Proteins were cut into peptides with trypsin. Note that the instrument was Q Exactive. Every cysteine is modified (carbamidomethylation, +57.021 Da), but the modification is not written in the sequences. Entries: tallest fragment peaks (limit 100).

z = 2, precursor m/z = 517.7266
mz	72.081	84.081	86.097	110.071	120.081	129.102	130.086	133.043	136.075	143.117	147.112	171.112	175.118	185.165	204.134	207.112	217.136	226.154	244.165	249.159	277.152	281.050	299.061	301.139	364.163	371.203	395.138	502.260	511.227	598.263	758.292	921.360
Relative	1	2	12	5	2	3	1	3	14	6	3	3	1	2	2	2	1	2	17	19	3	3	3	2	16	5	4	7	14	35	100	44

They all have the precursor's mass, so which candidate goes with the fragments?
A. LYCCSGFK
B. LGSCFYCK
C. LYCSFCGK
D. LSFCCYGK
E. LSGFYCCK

Final answer: C, LYCSFCGK. Ion matches (b and y): 5 for A, 3 for B, 8 for C, 3 for D and 2 for E.

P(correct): 0.99
Annotation: 84.081: immonium K-NH3, 86.097: immonium L/I, 120.081: immonium F, 129.102: y1-H2O+, 130.086: y1-NH3+, 133.043: immonium C(cam), 136.075: immonium Y, 147.112: y1+, 204.134: y2+, 249.159: a2+, 277.152: b2+, 364.163: y3+, 395.138: int(CSF), 511.227: y4+, 598.263: y5+, 758.292: y6+, 921.360: y7+